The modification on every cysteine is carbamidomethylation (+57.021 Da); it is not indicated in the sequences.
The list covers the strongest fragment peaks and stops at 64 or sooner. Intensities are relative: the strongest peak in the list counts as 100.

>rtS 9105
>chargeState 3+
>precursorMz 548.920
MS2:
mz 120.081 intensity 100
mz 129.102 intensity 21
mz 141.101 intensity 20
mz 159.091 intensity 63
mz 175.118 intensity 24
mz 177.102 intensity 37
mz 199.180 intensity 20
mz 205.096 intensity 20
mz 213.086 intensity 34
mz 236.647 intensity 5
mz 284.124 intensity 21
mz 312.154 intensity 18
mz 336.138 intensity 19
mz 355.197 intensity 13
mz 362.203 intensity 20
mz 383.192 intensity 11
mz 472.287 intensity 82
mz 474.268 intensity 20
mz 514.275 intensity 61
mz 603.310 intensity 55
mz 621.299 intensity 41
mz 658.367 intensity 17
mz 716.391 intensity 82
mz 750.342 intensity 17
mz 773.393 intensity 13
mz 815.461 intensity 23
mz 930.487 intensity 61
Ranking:
* GFMIQGGGFEAGMSQK, very likely, 90%
PTMs: none | Calculated monoisotopic mass: 1643.7436 Da | Explained intensity: 30% | Bonds covered: 5 of 15 | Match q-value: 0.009 | Source protein: Peptidyl-prolyl cis-trans isomerase (ppiB, Q88IU6) | Residues: 49-64 | Protein's organism: Pseudomonas putida | Stretches of unproven order: G1-F2, I4-F9, A11-M13, S14-K16
Peak identities: immonium F at 120.081 | y1-H2O+ at 129.102 | a2+ at 177.102 | b2+ at 205.096 | b3+ at 336.138 | y3+ at 362.203 | y6+ at 621.299 | y7+ at 750.342

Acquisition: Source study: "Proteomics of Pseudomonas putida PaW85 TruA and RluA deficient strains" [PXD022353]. In terms of species, the sample is from Pseudomonas putida KT2440. Sample conditions: strain: PaW85 (KT2440 isogenic); material: whole cells; genotype: wild type; medium: M9 glucose + casamino acids; time: mid-log phase. Digestion was done with trypsin. Spectra were acquired on LTQ Orbitrap XL.